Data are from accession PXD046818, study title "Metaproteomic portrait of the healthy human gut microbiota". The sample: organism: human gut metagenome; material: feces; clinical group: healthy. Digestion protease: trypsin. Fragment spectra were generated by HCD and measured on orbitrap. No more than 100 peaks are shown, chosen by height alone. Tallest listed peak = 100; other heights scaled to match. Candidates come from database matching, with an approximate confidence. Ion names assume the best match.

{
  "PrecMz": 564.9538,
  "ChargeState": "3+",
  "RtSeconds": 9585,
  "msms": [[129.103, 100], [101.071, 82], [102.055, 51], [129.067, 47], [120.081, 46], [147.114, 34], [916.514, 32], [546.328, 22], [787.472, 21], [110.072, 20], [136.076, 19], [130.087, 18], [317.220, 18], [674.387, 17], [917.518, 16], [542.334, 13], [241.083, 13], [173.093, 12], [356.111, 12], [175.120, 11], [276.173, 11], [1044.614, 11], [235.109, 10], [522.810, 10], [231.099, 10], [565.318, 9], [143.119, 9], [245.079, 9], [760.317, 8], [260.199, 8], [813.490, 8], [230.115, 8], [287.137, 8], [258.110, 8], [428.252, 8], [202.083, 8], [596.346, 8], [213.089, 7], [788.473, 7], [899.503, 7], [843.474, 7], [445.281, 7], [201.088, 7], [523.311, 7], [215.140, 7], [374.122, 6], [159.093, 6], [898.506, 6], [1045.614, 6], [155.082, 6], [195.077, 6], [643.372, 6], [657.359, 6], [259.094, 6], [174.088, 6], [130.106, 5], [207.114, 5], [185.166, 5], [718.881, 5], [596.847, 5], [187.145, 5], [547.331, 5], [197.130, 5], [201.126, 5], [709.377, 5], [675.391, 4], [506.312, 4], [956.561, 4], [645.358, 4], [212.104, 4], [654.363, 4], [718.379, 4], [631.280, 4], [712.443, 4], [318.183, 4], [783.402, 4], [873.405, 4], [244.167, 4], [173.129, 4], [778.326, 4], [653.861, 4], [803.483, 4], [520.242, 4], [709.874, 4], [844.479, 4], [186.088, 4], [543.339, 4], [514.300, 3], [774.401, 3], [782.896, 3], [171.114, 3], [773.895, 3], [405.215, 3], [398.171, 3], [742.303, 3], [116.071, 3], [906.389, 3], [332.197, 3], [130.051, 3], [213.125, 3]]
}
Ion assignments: 147.11 -> y1 +K, 260.20 -> y2 +I, 317.22 -> y3 +G, 445.28 -> y4 +Q, 546.33 -> y5 +T, 674.39 -> y6 +Q, 787.47 -> y7 +L, 916.51 -> y8 +E, 1044.61 -> y9 +K, 522.81 -> y9++, 596.35 -> y10++ +F, 653.86 -> y11++ +D, 718.38 -> y12++ +E, 782.90 -> y13++ +E, 129.07 -> b2 +GA, 258.11 -> b3 +E, 906.39 -> b8, 129.10 -> y1-H2O, 130.09 -> y1-NH3, 428.25 -> y4-NH3, 657.36 -> y6-NH3, 898.51 -> y8-H2O, 514.30 -> y9-NH3++, 709.38 -> y12-H2O++, 773.90 -> y13-H2O++, 760.32 -> b7-NH3, 101.07 -> a2, 230.12 -> a3, 143.12 -> internal GI-CO, 171.11 -> internal GI, 173.09 -> internal AE-CO, 186.09 -> internal QG, 201.09 -> internal AE, 231.10 -> internal EE-CO, 241.08 -> internal EE-H2O, 245.08 -> internal ED, 259.09 -> internal EE, 276.17 -> internal FK, 287.14 -> internal TQG, 356.11 -> internal EED-H2O, 374.12 -> internal EED, 405.22 -> internal FKE, 520.24 -> internal EDFK, 102.06 -> E immonium, 120.08 -> F immonium, 130.11 -> y1-H2O 13C, 523.31 -> y9++ 13C, 547.33 -> y5 13C, 596.85 -> y10++ 13C, 654.36 -> y11++ 13C, 675.39 -> y6 13C, 709.87 -> y12-H2O++ 13C, 718.88 -> y12++ 13C, 774.40 -> y13-H2O++ 13C, 783.40 -> y13++ 13C, 788.47 -> y7 13C, 899.50 -> y8-H2O 13C, 917.52 -> y8 13C, 1045.61 -> y9 13C
Rank 1: GAEEDFKELQTQGIK
Confidence: high
Mods: none; Mass error: +1.7 ppm; Bond coverage: 13 of 14; Observed mass: 1691.840 Da